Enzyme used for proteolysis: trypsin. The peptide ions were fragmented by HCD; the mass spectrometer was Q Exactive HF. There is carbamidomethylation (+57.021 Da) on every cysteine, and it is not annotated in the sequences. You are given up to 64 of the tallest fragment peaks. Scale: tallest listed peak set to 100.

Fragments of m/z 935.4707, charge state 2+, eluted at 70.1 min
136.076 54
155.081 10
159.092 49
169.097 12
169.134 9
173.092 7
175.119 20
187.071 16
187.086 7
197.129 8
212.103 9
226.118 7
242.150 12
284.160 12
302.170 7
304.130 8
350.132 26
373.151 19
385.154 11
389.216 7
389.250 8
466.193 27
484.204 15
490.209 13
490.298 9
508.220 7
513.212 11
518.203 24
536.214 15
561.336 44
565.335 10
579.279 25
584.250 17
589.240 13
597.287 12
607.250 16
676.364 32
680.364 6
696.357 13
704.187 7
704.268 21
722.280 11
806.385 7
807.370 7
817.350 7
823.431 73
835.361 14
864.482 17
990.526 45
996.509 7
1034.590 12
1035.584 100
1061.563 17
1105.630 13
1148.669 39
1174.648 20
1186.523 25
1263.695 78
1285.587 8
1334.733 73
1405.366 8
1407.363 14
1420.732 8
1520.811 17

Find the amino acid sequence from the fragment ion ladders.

The precursor's neutral mass is 1868.927 Da, given m/z 935.4707 and charge 2+.

From a start of water plus a proton (19.018), the y ions read from the C-terminal end:
y1 175.119: +156.101 = R
y3 389.250: +214.131 = possibly L/I + T
y4 490.298: +101.048 = T
y5 561.336: +71.038 = A
y6 676.364: +115.028 = D
y7 823.431: +147.067 = F
y9 1035.584: +212.153 = possibly L/I + V
y10 1148.669: +113.085 = L/I
y11 1263.695: +115.026 = D
y12 1334.733: +71.038 = A
y13 1520.811: +186.078 = W
MH+ minus the last y ion: 349.12 = possibly W + Y

b series, N-terminal end first, starting from the mass of a proton (1.007):
b ion 187.071: +186.064 = possibly W, or A + D, or E + G
b ion 350.132: +163.061 = Y
b ion 536.214: +186.082 = W
b ion 607.250: +71.036 = A
b ion 722.280: +115.030 = D
b ion 835.361: +113.081 = L/I

That gives <gap 186.064>YWADL<gap 212.153>FDAT<gap 214.131>R; these steps do not settle the rest. I and L are not distinguished.

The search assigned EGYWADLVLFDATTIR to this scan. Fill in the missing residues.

EG accounts for the 186.064 gap (calc. 186.064).
VL accounts for the 212.153 gap (calc. 212.152).
TI accounts for the 214.131 gap (calc. 214.132).
Calculated mass 1868.931 Da; observed 1868.927 Da.

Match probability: 99%
Annotated peaks: imm Y 136.076, internal-AT-H2O 155.081, imm W 159.092, internal-AT 173.092, y1 175.119, b2 187.071, b3 350.132, internal-WAD 373.151, y3 389.250, y4 490.298, a4 508.220, b4-H2O 518.203, b4 536.214, y5 561.336, b5-H2O 589.240, b5 607.250, y6 676.364, b6-H2O 704.268, b6 722.280, a7 807.370, b7-H2O 817.350, y7 823.431, b7 835.361, y9 1035.584, y10 1148.669, y11 1263.695, y12 1334.733, y13 1520.811